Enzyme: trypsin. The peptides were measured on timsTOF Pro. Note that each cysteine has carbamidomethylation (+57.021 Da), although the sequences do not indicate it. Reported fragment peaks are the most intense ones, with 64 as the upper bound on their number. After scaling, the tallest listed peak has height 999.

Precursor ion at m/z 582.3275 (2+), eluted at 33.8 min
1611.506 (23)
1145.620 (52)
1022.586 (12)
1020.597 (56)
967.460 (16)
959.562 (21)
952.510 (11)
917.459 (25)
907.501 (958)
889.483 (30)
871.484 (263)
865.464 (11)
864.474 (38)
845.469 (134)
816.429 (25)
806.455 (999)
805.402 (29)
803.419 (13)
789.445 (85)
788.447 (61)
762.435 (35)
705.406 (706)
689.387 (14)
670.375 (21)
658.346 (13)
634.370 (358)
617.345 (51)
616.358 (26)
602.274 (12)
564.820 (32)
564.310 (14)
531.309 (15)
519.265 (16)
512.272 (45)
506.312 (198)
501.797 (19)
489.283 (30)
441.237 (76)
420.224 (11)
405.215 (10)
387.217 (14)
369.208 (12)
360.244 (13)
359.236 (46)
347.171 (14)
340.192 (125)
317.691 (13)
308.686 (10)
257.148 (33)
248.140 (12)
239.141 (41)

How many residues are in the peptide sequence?
A total of 10 residues.

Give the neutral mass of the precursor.
M = (m/z − 1.00728) × 2 = 1162.640 Da.

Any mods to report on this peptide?
Yes, it has acetylation on the N-terminus.

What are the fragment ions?
- y3, 359.24
- y4, 506.31
- y5, 634.37
- y5^2+, 317.69
- y6, 705.41
- y7, 806.46
- y8, 907.50
- y9, 1020.60
- b2, 257.15
- b6, 658.35
- b7, 805.40
- y4-NH3, 489.28
- y5-NH3, 617.35
- y7-H2O, 788.45
- y8-H2O, 889.48
- y9-H2O^2+, 501.80
- b2-H2O, 239.14
- b3-H2O, 340.19
- b4-H2O, 441.24
- b5-H2O, 512.27
- internal-AQF, 347.17

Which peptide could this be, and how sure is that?
[Acetyl]-TITTAQFALR - 99%

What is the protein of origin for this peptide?
MARVEL domain-containing protein (L915_10788, W2GPH2), residues 81 to 90 (other genes whose proteins hold it: 4).

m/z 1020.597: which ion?
The identity of the m/z 1020.597 peak is y9: the last 9 residues (ITTAQFALR), charge 1+.

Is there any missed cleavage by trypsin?
No missed sites.